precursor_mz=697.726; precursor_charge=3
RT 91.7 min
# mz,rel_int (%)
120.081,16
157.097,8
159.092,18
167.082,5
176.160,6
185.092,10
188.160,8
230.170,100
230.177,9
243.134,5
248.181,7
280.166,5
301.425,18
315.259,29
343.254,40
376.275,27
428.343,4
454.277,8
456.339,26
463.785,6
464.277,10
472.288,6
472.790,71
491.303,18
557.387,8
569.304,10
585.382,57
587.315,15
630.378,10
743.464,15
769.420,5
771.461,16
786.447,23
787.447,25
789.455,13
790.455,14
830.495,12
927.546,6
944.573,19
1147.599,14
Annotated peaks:
y1 +K[+229.1629] 376.275
y2 +D 491.303
y6 944.573
y6²⁺ 472.790
b1 +[+229.1629]-L 343.254
b2 +L 456.339
b3 +E 585.382
b4 +W 771.461
b7 +FND 1147.599
y3-NH3 630.378
y4-NH3 743.464
y5-NH3 830.495
y6-NH3 927.546
y6-H2O²⁺ 463.785
y6-NH3²⁺ 464.277
a1 315.259
a2 428.343
a3 557.387
PS-CO internal 157.097
PS-H2O internal 167.082
PS internal 185.092
LE internal 243.134
PSLR internal 454.277
PSLRD internal 569.304
immonium F 120.081
immonium W 159.092
tag ion 230.170
Hits:
1) [+229.1629]-LLEWFNDPSLRDK[+229.1629], 99%
Modifications: a TMT 6/10/11-plex tag on the N-terminus and a TMT 6/10/11-plex tag on K13
Monoisotopic mass: 2090.1566 Da
Intensity explained: 79%
Cleavages seen: 7 of 12
Source protein: Rap guanine nucleotide exchange factor 2 (Rapgef2, Q8CHG7)
Location: 316-328
Taxon: Mus musculus
Observed mass: 2090.156 Da

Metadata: organism=Mus musculus. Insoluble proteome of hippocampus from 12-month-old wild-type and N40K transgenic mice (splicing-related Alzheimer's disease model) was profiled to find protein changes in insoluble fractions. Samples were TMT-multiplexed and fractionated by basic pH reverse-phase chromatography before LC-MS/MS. The sample: run type: fraction series; material: hippocampus; time: 12 months of age; extract: RIPA-insoluble fraction (8 M urea, 2% SDS); tmt mix: wild type and N40K transgenic; fraction: 32. The sample was digested using trypsin. For these measurements the instrument was Q Exactive HF and fragmentation was done by HCD.